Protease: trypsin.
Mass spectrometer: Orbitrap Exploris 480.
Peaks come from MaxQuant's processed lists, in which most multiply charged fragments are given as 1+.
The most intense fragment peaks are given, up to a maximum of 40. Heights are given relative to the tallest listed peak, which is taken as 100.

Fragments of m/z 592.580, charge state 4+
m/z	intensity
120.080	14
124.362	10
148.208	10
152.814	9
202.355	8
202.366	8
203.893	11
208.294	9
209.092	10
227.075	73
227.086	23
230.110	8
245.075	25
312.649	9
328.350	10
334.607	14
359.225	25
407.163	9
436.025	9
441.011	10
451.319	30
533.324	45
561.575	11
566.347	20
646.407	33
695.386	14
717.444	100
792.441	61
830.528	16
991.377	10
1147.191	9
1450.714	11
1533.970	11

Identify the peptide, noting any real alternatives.
(tmtpro)-DIIAILGMDELSPEDK(tmtpro), confident, 99%

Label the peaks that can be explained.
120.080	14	unassigned
124.362	10	unassigned
148.208	10	unassigned
152.814	9	unassigned
202.355	8	unassigned
202.366	8	unassigned
203.893	11	unassigned
208.294	9	unassigned
209.092	10	unassigned
227.075	73	unassigned
227.086	23	unassigned
230.110	8	unassigned
245.075	25	internal DE
312.649	9	unassigned
328.350	10	unassigned
334.607	14	unassigned
359.225	25	unassigned
407.163	9	unassigned
436.025	9	unassigned
441.011	10	unassigned
451.319	30	y1
533.324	45	b2
561.575	11	unassigned
566.347	20	y2
646.407	33	b3
695.386	14	y3
717.444	100	b4
792.441	61	y4
830.528	16	b5
991.377	10	unassigned
1147.191	9	unassigned
1450.714	11	unassigned
1533.970	11	unassigned

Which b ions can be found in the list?
b2, b3, b4 and b5.